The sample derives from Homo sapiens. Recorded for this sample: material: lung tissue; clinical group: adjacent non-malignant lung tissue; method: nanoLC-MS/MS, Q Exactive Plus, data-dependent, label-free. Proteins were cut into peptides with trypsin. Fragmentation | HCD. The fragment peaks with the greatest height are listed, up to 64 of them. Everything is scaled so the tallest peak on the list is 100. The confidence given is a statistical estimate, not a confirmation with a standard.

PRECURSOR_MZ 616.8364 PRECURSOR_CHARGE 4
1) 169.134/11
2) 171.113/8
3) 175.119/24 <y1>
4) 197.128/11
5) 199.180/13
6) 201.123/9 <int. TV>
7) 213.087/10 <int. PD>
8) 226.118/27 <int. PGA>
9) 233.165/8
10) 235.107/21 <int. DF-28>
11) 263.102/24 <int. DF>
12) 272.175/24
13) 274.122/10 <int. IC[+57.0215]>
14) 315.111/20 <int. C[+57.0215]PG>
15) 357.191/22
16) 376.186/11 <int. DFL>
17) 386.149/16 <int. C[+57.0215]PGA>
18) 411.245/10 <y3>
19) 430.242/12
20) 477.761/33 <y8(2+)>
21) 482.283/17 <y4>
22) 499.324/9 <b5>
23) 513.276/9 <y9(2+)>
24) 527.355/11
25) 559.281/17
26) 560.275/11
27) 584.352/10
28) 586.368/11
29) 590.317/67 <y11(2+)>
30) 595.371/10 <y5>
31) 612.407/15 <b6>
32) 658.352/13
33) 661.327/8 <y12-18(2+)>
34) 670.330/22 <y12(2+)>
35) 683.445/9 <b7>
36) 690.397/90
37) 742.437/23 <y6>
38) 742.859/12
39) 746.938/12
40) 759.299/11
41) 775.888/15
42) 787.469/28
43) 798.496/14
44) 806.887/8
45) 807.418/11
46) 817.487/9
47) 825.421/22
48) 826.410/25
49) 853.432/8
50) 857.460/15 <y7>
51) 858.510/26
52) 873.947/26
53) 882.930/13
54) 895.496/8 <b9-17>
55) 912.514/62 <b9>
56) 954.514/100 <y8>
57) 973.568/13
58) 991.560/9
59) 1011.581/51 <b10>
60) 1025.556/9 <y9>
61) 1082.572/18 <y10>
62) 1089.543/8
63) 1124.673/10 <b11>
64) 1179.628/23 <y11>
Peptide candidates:
1. KGTVLLADNVIC[+57.0215]PGAPDFLAHVR selected as M+1 (prob. 90%)
Molecular formula: C110H179N31O31S
Monoisotopic mass: 2462.3104 Da
Share of listed intensity explained: 56%
Species: Homo sapiens